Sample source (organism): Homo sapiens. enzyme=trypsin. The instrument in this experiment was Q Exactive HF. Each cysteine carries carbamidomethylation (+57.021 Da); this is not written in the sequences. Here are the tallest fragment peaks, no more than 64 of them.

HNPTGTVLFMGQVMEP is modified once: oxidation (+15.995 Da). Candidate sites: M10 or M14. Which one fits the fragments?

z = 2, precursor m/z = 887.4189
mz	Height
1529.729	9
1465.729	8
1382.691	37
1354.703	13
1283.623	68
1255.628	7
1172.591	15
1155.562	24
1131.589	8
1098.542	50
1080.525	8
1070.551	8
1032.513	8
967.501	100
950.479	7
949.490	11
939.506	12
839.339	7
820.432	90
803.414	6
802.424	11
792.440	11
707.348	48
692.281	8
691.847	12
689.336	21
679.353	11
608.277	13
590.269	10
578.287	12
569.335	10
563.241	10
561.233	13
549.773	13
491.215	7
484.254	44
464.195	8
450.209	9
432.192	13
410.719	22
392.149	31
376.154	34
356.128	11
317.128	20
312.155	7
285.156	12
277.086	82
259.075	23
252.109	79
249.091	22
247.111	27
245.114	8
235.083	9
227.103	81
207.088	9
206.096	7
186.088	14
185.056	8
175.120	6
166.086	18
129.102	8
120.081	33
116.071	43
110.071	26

HNPTGTVLFMGQVM[+15.9949]EP, with M14 as the site. Evidence: b10 at 1098.542, b12 at 1283.623 and b13 at 1382.691. Fits M14. Does not fit M10.

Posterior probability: 99%
Fragment annotation: H immonium at 110.071 | y1 at 116.071 | F immonium at 120.081 | internal GQ at 186.088 | y2-H2O at 227.103 | b2-NH3 at 235.083 | y2 at 245.114 | internal VM[+15.9949] at 247.111 | internal M[+15.9949]E-CO at 249.091 | b2 at 252.109 | internal M[+15.9949]E-H2O at 259.075 | internal M[+15.9949]E at 277.086 | internal GQV at 285.156 | internal MGQ at 317.128 | internal VM[+15.9949]E at 376.154 | y3 at 392.149 | b8++ at 410.719 | internal GQVM[+15.9949] at 432.192 | b4 at 450.209 | internal FMGQ at 464.195 | b9++ at 484.254 | y4 at 491.215 | b10++ at 549.773 | b11++ at 578.287 | b6-H2O at 590.269 | b6 at 608.277 | a7 at 679.353 | b7-H2O at 689.336 | b13++ at 691.847 | b7 at 707.348 | a8 at 792.440 | b8-H2O at 802.424 | b8 at 820.432 | a9 at 939.506 | b9-H2O at 949.490 | b9-NH3 at 950.479 | b9 at 967.501 | a10 at 1070.551 | b10-H2O at 1080.525 | b10 at 1098.542 | b11 at 1155.562 | a12 at 1255.628 | b12 at 1283.623 | a13 at 1354.703 | b13 at 1382.691 | b14-CH4SO at 1465.729 | b14 at 1529.729